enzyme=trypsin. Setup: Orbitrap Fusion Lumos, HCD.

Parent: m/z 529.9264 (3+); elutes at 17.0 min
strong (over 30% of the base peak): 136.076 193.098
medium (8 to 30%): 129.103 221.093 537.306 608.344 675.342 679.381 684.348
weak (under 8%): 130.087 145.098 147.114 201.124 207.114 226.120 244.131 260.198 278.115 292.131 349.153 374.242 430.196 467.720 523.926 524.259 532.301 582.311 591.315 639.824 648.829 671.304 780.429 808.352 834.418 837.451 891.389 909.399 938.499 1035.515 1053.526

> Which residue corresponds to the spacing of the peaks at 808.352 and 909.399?
The gap amounts to 101.047; the matching residue is threonine (T) at residue mass 101.048.

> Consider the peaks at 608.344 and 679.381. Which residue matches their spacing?
That is a gap of 71.037, so it matches alanine (A) (residue mass 71.037).

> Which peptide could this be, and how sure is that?
- GYADKDTGTAAYNLK 99%

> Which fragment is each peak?
129.10 (y1-H2O), 130.09 (y1-NH3), 136.08 (Y immonium), 147.11 (y1), 193.10 (a2), 221.09 (b2), 244.13 (internal DK), 260.20 (y2), 278.12 (internal YN), 292.13 (b3), 349.15 (internal AYN), 374.24 (y3), 430.20 (internal ADKD), 523.93 (precursor-H2O³⁺), 524.26 (precursor-NH3³⁺), 537.31 (y4), 582.31 (y11-H2O²⁺), 591.32 (y11²⁺), 608.34 (y5), 639.82 (y12-H2O²⁺), 648.83 (y12²⁺), 675.34 (y13-H2O²⁺), 679.38 (y6), 684.35 (y13²⁺), 780.43 (y7), 808.35 (b8), 837.45 (y8), 891.39 (b9-H2O), 909.40 (b9), 938.50 (y9), 1035.52 (y10-H2O), 1053.53 (y10)

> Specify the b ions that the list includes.
b2, b3, b8 and b9.

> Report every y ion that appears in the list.
y1, y2, y3, y4, y5, y6, y7, y8, y9, y10, y11, y12 and y13.